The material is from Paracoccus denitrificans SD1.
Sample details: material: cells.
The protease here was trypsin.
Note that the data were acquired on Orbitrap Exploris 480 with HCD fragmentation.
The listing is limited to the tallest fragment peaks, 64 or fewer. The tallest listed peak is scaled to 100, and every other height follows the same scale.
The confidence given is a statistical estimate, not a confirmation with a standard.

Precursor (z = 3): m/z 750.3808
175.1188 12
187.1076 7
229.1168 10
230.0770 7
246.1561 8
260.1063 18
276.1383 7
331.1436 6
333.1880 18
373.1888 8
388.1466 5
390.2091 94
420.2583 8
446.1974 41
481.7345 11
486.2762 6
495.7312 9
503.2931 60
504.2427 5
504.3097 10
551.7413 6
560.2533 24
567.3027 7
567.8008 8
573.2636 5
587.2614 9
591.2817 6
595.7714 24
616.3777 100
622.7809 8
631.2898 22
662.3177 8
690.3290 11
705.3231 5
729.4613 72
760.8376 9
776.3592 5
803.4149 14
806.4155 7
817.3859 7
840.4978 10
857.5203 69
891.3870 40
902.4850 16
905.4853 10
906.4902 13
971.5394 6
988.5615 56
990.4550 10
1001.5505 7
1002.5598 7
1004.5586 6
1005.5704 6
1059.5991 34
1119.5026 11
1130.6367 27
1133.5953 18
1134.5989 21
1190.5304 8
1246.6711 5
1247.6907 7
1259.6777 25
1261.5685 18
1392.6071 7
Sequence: M(ox)KDLSANDVEAAMQIILGSAR [99%]
Modifications: oxidation on M1
Formula: C93H161N27O33S2
Calculated mass: 2248.1192 Da
Precursor error: +0.6 ppm
Bonds covered: 17 of 20
From protein: Large ribosomal subunit protein uL11 (rplK, A1B011)
Protein's organism: Paracoccus denitrificans
Observed mass: 2248.121 Da
Assignments:
- 175.1188: y1
- 246.1561: y2
- 333.1880: y3
- 390.2091: y4
- 503.2931: y5
- 616.3777: y6
- 729.4613: y7
- 857.5203: y8
- 988.5615: y9
- 1059.5991: y10
- 1130.6367: y11
- 1259.6777: y12
- 276.1383: b2
- 591.2817: b5
- 662.3177: b6
- 776.3592: b7
- 891.3870: b8
- 446.1974: b8^2
- 990.4550: b9
- 495.7312: b9^2
- 1119.5026: b10
- 560.2533: b10^2
- 1190.5304: b11
- 595.7714: b11^2
- 1261.5685: b12
- 631.2898: b12^2
- 1392.6071: b13
- 760.8376: b14^2
- 817.3859: b15^2
- 840.4978: y8-17
- 420.2583: y8-18^2
- 971.5394: y9-17
- 551.7413: b10-17^2
- 587.2614: b11-17^2
- 622.7809: b12-17^2
- 229.1168: internal-DL
- 230.0770: internal-ND
- 260.1063: internal-MQ
- 331.1436: internal-AMQ
- 373.1888: internal-MQI
- 388.1466: internal-SAND
- 486.2762: internal-MQII
Looks chimeric with: DVAQLHAAVVEIVVLEDAEVK (3+, m/z 749.75): y6 690.3290, y7 803.4149, b8 806.4155, y8 902.4850, b9 905.4853, y9 1001.5505, b10 1004.5586, b11 1133.5953, b12 1246.6711